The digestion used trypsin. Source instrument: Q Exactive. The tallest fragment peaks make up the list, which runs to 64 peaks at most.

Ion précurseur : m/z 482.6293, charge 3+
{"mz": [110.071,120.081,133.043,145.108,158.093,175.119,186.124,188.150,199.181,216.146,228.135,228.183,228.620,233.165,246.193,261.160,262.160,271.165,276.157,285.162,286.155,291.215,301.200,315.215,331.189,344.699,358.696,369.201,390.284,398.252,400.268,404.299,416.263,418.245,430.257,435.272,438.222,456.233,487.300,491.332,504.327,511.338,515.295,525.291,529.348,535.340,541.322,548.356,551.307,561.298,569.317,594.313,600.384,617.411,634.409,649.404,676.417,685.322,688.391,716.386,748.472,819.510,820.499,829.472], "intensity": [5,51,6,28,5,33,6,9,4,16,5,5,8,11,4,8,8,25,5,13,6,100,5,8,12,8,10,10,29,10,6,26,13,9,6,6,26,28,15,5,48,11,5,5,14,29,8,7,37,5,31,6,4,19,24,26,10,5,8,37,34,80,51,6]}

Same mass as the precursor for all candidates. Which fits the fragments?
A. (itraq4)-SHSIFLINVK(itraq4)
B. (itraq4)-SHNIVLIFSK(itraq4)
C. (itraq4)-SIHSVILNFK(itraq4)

Choice A, (itraq4)-SHSIFLINVK(itraq4). The number of matched b and y ions is 12 for A, 2 for B and 3 for C.

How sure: secure, 99%
Ions assigned: y1 (291.215), imm(F) (120.081), y3 (504.327), b4-H2O (551.307), b5 (716.386), b4 (569.317), y2 (390.284), b3 (456.233), whole tag (145.108), b3-H2O (438.222), y4 (617.411), y3-NH3 (487.300), b4 2+ (285.162), internal-IF-CO (233.165), b2 (369.201), b5 2+ (358.696), a5 (688.391), a4 (541.322), internal-IF (261.160), b3 2+ (228.620), b6 (829.472), b4-H2O 2+ (276.157), internal-IN (228.135), imm(H) (110.071), y4-NH3 (600.384)